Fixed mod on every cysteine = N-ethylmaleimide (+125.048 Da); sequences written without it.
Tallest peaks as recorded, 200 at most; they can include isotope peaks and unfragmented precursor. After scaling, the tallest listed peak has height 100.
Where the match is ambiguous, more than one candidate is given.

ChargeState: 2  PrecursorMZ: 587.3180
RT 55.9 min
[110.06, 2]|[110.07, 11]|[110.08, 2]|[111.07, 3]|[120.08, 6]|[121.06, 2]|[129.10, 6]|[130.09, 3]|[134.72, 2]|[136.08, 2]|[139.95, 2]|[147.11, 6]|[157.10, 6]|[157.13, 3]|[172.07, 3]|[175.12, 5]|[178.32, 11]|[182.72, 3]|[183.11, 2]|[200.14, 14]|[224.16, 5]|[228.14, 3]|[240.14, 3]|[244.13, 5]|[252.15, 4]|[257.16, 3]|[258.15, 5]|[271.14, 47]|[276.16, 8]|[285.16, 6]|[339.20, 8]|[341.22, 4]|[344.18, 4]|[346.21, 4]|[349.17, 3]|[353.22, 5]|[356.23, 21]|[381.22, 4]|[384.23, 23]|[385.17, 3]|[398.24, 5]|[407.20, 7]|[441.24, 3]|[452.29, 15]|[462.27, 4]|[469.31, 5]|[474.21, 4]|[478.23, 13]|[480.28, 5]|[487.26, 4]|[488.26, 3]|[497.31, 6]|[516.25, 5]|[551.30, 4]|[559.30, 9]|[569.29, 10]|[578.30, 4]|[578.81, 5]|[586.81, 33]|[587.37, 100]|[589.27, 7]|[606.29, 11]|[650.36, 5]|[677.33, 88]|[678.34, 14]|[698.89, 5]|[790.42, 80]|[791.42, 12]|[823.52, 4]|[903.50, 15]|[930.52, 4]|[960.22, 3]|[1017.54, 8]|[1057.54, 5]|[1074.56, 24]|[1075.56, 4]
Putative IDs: {"VGNLIAQAMEK": 0.99}
Modified residues: none | Bonds covered: 10 of 10 | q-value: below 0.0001 | Measured neutral mass: 1172.621 Da | Termini: one end was not made by the enzyme
What each peak is: 129.10 a2, 130.09 y1-NH3, 147.11 y1, 157.10 b2, 172.07 int GN, 200.14 int NL-CO, 228.14 int NL, 258.15 y2-H2O, 271.14 b3, 276.16 y2, 285.16 int GNL, 341.22 int NLI, 356.23 a4, 384.23 b4, 398.24 int GNLI, 407.20 y3, 469.31 a5, 478.23 y4, 480.28 b5-NH3, 497.31 b5, 578.81 precursor-NH3^2+, 589.27 y5-NH3, 606.29 y5, 677.33 y6, 678.34 y6 iso1, 790.42 y7, 791.42 y7 iso1, 903.50 y8, 1017.54 y9, 1057.54 y10-NH3, 1074.56 y10, 1075.56 y10 iso1

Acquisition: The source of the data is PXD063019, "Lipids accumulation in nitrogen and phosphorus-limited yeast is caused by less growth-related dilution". Species in the dataset: Yarrowia lipolytica and Rhodotorula toruloides. Conditions of this sample: strain: IFO0880; material: cells; method: label-free data-dependent acquisition, Orbitrap Fusion Lumos. Protein cleavage by trypsin. Fragmentation used: HCD.